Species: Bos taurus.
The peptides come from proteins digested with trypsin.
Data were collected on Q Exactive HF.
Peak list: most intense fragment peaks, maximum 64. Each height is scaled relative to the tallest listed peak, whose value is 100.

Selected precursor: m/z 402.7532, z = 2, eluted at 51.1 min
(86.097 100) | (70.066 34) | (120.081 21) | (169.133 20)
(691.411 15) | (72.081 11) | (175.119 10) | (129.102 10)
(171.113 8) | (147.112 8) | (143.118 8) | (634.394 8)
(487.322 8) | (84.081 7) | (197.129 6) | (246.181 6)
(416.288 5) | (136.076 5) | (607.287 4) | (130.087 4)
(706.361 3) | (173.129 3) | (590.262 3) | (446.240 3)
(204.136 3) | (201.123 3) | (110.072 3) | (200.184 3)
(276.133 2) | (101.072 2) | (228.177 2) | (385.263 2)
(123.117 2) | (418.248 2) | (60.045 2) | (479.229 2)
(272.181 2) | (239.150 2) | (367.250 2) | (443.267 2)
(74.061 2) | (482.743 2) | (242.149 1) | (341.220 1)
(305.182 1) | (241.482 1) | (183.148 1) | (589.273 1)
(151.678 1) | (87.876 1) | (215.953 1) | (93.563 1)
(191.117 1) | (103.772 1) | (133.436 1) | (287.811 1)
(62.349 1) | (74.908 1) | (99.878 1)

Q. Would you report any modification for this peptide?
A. No modification to report.

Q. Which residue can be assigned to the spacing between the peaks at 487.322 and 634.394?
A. The observed gap, 147.072, agrees with the residue mass of phenylalanine (F), 147.068.

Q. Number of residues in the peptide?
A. 8 residues in total.

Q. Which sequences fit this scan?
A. LGFAGLVK
Match probability: 99%

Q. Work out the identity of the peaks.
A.
72.081 → imm. V
84.081 → imm. K-NH3
86.097 → imm. L/I
120.081 → imm. F
129.102 → y1-H2O
130.087 → y1-NH3
143.118 → a2
147.112 → y1
171.113 → b2
242.149 → int(AGL)
246.181 → y2
276.133 → int(GFA)
341.220 → int(AGLV)
416.288 → y4
418.248 → a5
446.240 → b5
487.322 → y5
634.394 → y6
691.411 → y7